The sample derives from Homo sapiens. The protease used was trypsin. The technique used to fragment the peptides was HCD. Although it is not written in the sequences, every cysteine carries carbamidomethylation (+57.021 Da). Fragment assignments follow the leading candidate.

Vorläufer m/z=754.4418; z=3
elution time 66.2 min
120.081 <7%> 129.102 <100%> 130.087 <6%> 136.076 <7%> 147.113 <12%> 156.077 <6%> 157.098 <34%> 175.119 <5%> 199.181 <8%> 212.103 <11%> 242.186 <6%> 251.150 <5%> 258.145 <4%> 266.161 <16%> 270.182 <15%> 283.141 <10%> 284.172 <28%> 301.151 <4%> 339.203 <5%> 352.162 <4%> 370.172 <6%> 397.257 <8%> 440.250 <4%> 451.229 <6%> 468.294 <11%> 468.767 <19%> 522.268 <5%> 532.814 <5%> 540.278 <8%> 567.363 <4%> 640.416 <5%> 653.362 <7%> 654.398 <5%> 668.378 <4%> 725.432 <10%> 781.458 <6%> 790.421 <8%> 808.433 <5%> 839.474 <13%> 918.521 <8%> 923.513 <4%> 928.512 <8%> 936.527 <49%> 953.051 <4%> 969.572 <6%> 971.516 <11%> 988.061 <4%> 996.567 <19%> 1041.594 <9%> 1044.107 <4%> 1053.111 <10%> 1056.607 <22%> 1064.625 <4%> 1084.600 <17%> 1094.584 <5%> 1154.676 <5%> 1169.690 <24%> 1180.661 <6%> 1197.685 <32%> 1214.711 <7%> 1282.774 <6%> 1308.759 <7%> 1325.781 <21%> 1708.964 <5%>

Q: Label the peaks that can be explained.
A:
147.11 → y1
284.17 → y2
397.26 → y3
468.29 → y4
567.36 → y5
654.40 → y6
725.43 → y7
839.47 → y8
936.53 → y9
468.77 → y9++
1064.63 → y10
532.81 → y10++
953.05 → y17++
996.57 → y18++
1053.11 → y19++
157.10 → b1
270.18 → b2
971.52 → b8
1084.60 → b9
1197.69 → b10
1325.78 → b11
130.09 → y1-NH3
266.16 → y2-H2O
918.52 → y9-H2O
988.06 → y18-NH3++
1044.11 → y19-H2O++
339.20 → b3-H2O
440.25 → b4-H2O
1180.66 → b10-NH3
1308.76 → b11-NH3
129.10 → a1
242.19 → a2
1056.61 → a9
1169.69 → a10
212.10 → int. PN
251.15 → int. LH
258.15 → int. ASV
283.14 → int. PNA
370.17 → int. PNAS
540.28 → int. PNASVA

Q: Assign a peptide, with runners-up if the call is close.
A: [Carbamyl]-ILSTIDRELLKPNASVALHK
Confidence: near certain

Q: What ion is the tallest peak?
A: The signal at m/z 129.102 is annotated a1: the first residue (I), charge 1+, minus CO.